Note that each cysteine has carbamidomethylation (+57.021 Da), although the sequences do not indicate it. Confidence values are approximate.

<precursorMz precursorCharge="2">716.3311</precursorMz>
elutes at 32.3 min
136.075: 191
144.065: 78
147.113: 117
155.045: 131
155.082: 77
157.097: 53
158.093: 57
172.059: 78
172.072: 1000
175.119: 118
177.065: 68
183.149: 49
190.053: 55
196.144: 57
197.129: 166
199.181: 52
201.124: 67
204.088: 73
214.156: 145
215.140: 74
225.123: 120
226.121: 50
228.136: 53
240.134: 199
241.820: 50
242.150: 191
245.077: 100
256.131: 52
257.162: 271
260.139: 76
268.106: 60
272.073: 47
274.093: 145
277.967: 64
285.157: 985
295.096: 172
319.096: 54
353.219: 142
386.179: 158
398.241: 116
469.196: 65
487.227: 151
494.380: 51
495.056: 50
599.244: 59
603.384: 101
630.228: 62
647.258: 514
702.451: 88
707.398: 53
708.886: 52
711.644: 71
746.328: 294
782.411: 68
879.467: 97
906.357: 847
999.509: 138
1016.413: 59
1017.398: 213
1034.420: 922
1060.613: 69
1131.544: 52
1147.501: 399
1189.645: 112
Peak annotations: b2 (172.072) | b3 (285.157) | y9 (1034.420) | y8 (906.357) | y6 (647.258) | y10 (1147.501) | y7 (746.328) | a3 (257.162) | y9-17 (1017.398) | internal-LQ (242.150) | y4 (386.179) | y5 (487.227) | internal-LQ-28 (214.156) | b2-17 (155.045) | y1 (175.119) | b4 (398.241) | y6-17 (630.228) | y9-18 (1016.413) | y1-17 (158.093) | internal-NL (228.136)
Ranking:
1. GNLLQCVCTGN[Ammonia-loss]GR: medium

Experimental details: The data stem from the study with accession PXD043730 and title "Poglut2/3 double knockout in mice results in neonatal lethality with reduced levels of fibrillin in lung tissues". Derived from Mus musculus. Protease for the digest: trypsin. Instrument = Q Exactive; fragmentation = HCD.